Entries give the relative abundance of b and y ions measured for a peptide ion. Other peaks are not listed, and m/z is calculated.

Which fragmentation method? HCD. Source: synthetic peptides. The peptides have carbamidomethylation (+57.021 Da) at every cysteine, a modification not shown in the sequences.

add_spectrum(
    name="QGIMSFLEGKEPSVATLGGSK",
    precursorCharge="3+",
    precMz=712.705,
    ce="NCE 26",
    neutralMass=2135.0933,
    ions=[(147.113, 0.153, "y1"), (186.087, 0.174, "b2"), (299.171, 0.298, "b3"), (348.188, 0.137, "y4"), (430.212, 0.042, "b4"), (458.759, 0.431, "y10++"), (461.272, 0.065, "y5"), (562.320, 0.173, "y6"), (587.327, 0.051, "y12++"), (615.838, 0.295, "y13++"), (633.357, 0.316, "y7"), (680.359, 0.295, "y14++"), (732.425, 0.156, "y8"), (736.901, 0.399, "y15++"), (752.379, 0.036, "b14++"), (810.436, 0.490, "y16++"), (819.457, 0.159, "y9"), (838.422, 0.049, "b16++"), (853.952, 1.000, "y17++"), (906.439, 0.038, "b8"), (916.510, 0.986, "y10"), (919.472, 0.767, "y18++"), (976.014, 0.273, "y19++"), (1004.525, 0.253, "y20++"), (1045.552, 0.288, "y11"), (1220.598, 0.040, "b11"), (1230.669, 0.051, "y13"), (1359.711, 0.044, "y14")]
)

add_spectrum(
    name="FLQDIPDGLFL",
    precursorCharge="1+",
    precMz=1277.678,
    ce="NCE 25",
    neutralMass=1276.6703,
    ions=[(261.160, 0.017, "b2"), (279.170, 0.010, "y2"), (389.218, 0.027, "b3"), (392.254, 0.002, "y3"), (449.276, 0.005, "y4"), (504.245, 0.182, "b4"), (564.303, 0.002, "y5"), (617.329, 0.127, "b5"), (661.356, 1.000, "y6"), (714.382, 0.009, "b6"), (774.440, 0.050, "y7"), (829.409, 0.006, "b7"), (886.430, 0.076, "b8"), (889.467, 0.008, "y8"), (999.515, 0.117, "b9"), (1017.525, 0.015, "y9"), (1130.609, 0.002, "y10"), (1146.583, 0.065, "b10")]
)

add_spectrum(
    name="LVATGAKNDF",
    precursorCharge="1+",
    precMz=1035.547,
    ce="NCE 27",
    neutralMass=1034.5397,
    ions=[(213.160, 0.134, "b2"), (284.197, 0.118, "b3"), (385.245, 0.100, "b4"), (395.156, 0.053, "y3"), (442.266, 0.190, "b5"), (513.303, 0.468, "b6"), (523.251, 1.000, "y4"), (594.288, 0.345, "y5"), (641.398, 0.364, "b7"), (651.310, 0.642, "y6"), (752.357, 0.784, "y7"), (755.441, 0.532, "b8"), (823.394, 0.921, "y8"), (870.468, 0.912, "b9"), (922.463, 0.093, "y9")]
)

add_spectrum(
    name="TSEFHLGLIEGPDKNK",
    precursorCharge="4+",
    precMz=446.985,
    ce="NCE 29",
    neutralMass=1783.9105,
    ions=[(131.081, 0.013, "y2++"), (147.113, 0.195, "y1"), (189.087, 0.440, "b2"), (195.129, 0.017, "y3++"), (261.156, 0.185, "y2"), (301.169, 0.381, "y5++"), (301.632, 0.022, "b5++"), (329.680, 0.853, "y6++"), (386.685, 0.023, "b7++"), (389.251, 0.206, "y3"), (394.201, 0.195, "y7++"), (440.914, 0.163, "y12+++"), (443.227, 0.067, "b8++"), (450.743, 0.200, "y8++"), (489.937, 0.182, "y13+++"), (504.278, 0.204, "y4"), (507.285, 0.058, "y9++"), (532.951, 0.089, "y14+++"), (535.796, 0.302, "y10++"), (561.962, 0.480, "y15+++"), (592.338, 0.177, "y11++"), (601.330, 0.469, "y5"), (641.327, 0.120, "b12++"), (658.352, 1.000, "y6"), (660.867, 0.263, "y12++"), (734.401, 0.161, "y13++"), (772.362, 0.077, "b7"), (787.394, 0.664, "y7"), (885.446, 0.152, "b8"), (900.479, 0.135, "y8"), (1070.584, 0.073, "y10"), (1183.668, 0.024, "y11")]
)

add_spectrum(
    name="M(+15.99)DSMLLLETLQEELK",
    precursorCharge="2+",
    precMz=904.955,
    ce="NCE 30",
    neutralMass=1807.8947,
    ions=[(147.113, 0.122, "y1"), (260.197, 0.068, "y2"), (350.102, 0.081, "b3"), (389.239, 0.094, "y3"), (481.142, 0.190, "b4"), (518.282, 0.123, "y4"), (594.226, 0.271, "b5"), (646.341, 0.120, "y5"), (707.310, 0.207, "b6"), (759.425, 0.134, "y6"), (860.472, 0.440, "y7"), (989.515, 0.750, "y8"), (1102.599, 1.000, "y9"), (1215.683, 0.631, "y10"), (1328.767, 0.273, "y11")]
)

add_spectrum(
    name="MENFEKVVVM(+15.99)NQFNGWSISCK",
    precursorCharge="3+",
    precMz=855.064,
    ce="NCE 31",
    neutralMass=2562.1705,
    ions=[(147.113, 0.458, "y1"), (261.090, 0.545, "b2"), (307.143, 0.363, "y2"), (375.133, 0.304, "b3"), (394.175, 1.000, "y3"), (507.260, 0.301, "y4"), (594.292, 0.506, "y5"), (651.244, 0.109, "b5"), (780.371, 0.251, "y6"), (837.392, 0.554, "y7"), (878.408, 0.284, "b7"), (951.435, 0.543, "y8"), (977.476, 0.272, "b8"), (1076.544, 0.202, "b9"), (1098.504, 0.259, "y9")]
)

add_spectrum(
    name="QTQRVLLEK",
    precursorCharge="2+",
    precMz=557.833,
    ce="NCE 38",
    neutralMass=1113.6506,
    ions=[(147.113, 1.000, "y1"), (230.114, 0.050, "b2"), (257.640, 0.110, "b4++"), (276.155, 0.468, "y2"), (307.174, 0.196, "b5++"), (363.716, 0.057, "b6++"), (389.239, 0.196, "y3"), (484.780, 0.077, "b8++"), (493.803, 0.036, "y8++"), (502.324, 0.082, "y4"), (514.273, 0.294, "b4"), (613.342, 0.319, "b5"), (726.426, 0.747, "b6"), (757.493, 0.142, "y6"), (839.510, 0.556, "b7"), (885.552, 0.178, "y7"), (968.552, 0.540, "b8"), (986.599, 0.314, "y8")]
)

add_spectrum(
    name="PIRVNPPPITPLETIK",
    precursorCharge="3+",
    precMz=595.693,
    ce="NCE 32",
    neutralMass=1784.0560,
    ions=[(147.113, 0.081, "y1"), (211.144, 0.062, "b2"), (260.197, 0.027, "y2"), (290.682, 0.335, "b5++"), (339.208, 1.000, "b6++"), (350.716, 0.121, "y6++"), (361.245, 0.052, "y3"), (367.245, 0.043, "b3"), (387.735, 0.646, "b7++"), (401.239, 0.037, "y7++"), (436.261, 0.294, "b8++"), (466.314, 0.038, "b4"), (490.287, 0.047, "y4"), (492.803, 0.043, "b9++"), (506.308, 0.036, "y9++"), (543.327, 0.036, "b10++"), (554.834, 0.114, "y10++"), (580.357, 0.965, "b5"), (603.361, 0.129, "y11++"), (603.371, 0.129, "y5"), (677.409, 0.121, "b6"), (700.424, 0.409, "y6"), (774.462, 0.034, "b7"), (801.472, 0.257, "y7"), (914.556, 0.094, "y8"), (984.599, 0.053, "b9"), (1011.608, 0.414, "y9"), (1085.647, 0.024, "b10"), (1108.661, 0.090, "y10")]
)